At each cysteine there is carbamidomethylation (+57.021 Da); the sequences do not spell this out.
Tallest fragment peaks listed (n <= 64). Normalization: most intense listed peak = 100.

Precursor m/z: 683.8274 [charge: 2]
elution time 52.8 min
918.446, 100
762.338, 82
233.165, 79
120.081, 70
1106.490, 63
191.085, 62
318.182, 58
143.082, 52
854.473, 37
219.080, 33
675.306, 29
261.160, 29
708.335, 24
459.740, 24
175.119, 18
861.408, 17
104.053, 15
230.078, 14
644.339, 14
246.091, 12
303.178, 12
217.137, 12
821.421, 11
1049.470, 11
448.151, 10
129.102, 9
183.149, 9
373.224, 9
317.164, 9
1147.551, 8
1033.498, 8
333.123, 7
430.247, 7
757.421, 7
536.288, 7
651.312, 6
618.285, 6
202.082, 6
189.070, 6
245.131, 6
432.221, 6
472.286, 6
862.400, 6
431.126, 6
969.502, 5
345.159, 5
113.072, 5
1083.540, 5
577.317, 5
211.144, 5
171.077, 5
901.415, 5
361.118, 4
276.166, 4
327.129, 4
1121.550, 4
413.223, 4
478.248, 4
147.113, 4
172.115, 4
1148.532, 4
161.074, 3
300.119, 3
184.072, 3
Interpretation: FLGMGVSGGEEGAR - 99%
Molecular formula: C57H91N17O20S; Mass error: +4.1 ppm; Share of listed intensity explained: 48%; Backbone bonds with an ion: 9 of 13; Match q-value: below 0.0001; Protein's organism: Paracoccus denitrificans; Order taken from the database: F1-L2, M4-G5, G9-E10, G12-A13
Peak identities:
175.119 y1+
303.178 y3+
432.221 y4+
618.285 y6+
675.306 y7+
762.338 y8+
861.408 y9+
1049.470 y11+
1106.490 y12+
261.160 b2+
318.182 b3+
233.165 a2+
161.074 internal-GM-CO
184.072 internal-SGG-H2O
189.070 internal-GM
202.082 internal-SGG
246.091 internal-GMG
345.159 internal-GMGV
104.053 immonium M
120.081 immonium F
Further peaks fit a co-eluting peptide: SMNDPLGDM[Oxidation]LTR (2+, m/z 683.31): b2+ 219.080, y2+ 276.166, b3+ 333.123, b4+ 448.151, y4+ 536.288, y5+ 651.312, y6+ 708.335, y7+ 821.421, y9+ 1033.498

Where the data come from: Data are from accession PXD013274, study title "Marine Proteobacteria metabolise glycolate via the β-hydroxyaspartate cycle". The biological source of the sample is Paracoccus denitrificans PD1222. Protein cleavage by trypsin. Instrument | Q Exactive.